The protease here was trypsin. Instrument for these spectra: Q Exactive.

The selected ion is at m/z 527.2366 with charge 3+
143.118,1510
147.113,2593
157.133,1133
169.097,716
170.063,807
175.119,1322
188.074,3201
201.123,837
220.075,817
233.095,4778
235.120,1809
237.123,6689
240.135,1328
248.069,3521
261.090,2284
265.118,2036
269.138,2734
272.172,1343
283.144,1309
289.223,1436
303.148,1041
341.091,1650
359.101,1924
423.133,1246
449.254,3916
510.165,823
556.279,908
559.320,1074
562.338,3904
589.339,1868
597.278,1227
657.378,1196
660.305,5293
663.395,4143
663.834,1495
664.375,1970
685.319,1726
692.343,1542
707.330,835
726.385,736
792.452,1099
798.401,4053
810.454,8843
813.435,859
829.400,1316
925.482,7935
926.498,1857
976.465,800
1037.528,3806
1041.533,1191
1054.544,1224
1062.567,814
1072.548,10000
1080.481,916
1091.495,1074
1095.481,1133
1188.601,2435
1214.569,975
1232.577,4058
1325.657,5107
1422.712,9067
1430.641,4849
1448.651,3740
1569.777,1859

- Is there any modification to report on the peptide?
  Yes, it is modified: carbamidomethylation on C4, carbamidomethylation on C10 and methylation on K11.

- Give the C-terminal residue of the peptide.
  Residue: lysine (K).

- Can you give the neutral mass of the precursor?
  Take the m/z, subtract 1.00728, multiply what remains by 3, and you get 1578.688 Da.

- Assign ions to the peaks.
  m/z 147.113: y1 +K
m/z 289.223: y2 +K[+14.0157]
m/z 449.254: y3 +C[+57.0215]
m/z 562.338: y4 +L
m/z 810.454: y6 +FT
m/z 925.482: y7 +D
m/z 1072.548: y8 +F
m/z 1232.577: y9 +C[+57.0215]
m/z 660.305: y10^2 +S
m/z 1448.651: y11 +E
m/z 261.090: b2 +ME
m/z 1054.544: y8-18
m/z 1214.569: y9-18
m/z 1430.641: y11-18
m/z 233.095: a2
m/z 220.075: internal-SC[+57.0215]-28
m/z 248.069: internal-SC[+57.0215]
m/z 303.148: internal-C[+57.0215]K[+14.0157]
m/z 423.133: internal-C[+57.0215]FD
m/z 510.165: internal-SC[+57.0215]FD

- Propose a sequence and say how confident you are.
  1) MESC[+57.0215]FDFTLC[+57.0215]K[+14.0157]K: 85%
2) MESC[+57.0215]FDFTLC[+57.0215]KK[+14.0157]: 5%

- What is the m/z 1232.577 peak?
  m/z 1232.577 = y9; the last 9 residues (CFDFTLCKK), charge 1+.